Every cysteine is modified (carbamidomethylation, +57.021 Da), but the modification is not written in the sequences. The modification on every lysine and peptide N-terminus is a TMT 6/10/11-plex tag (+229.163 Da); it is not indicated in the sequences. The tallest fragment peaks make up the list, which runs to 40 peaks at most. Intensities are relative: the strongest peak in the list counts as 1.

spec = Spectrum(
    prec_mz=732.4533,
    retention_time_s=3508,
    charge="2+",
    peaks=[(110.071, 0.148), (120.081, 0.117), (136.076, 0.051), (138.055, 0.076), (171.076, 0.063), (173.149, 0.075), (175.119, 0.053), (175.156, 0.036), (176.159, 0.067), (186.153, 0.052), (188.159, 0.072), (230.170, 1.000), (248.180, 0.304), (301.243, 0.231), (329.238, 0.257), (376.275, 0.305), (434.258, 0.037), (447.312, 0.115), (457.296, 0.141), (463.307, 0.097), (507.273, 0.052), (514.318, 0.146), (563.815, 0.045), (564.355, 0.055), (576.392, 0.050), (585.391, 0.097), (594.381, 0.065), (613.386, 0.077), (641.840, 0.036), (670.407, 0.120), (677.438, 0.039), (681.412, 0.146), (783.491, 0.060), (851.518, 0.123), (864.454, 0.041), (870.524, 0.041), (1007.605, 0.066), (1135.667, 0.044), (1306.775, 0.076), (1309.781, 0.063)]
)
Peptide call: VQGVGISFAK
ID confidence: near certain
Also possible: none found
Modifications: only the fixed ones; Molecular formula: C62[13C]8H116N14[15N]2O17; Precursor error: +0.5 ppm; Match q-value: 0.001; Neutral mass: 1462.892 Da; Specificity: one end was not made by the enzyme; Order not shown by the fragments: none
Annotation: 120.081 (immonium F) | 230.170 (cleaved tag) | 301.243 (a1) | 329.238 (b1) | 376.275 (y1) | 447.312 (y2) | 457.296 (b2) | 514.318 (b3) | 585.391 (a4) | 594.381 (y3) | 613.386 (b4) | 670.407 (b5) | 681.412 (y4) | 783.491 (b6) | 851.518 (y6) | 870.524 (b7) | 1007.605 (y8) | 1135.667 (y9)

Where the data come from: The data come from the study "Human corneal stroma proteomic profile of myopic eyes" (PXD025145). Source organism: Homo sapiens. Experimental condition: run type: fraction series; material: corneal stroma tissue (surgical lenticule); clinical group: myopia; tmt channels: low myopia (3 pools) and high myopia (3 pools); fraction: fraction 14. The enzyme used for digestion was trypsin. Mass spectrometer: Q Exactive. Fragmentation method: HCD.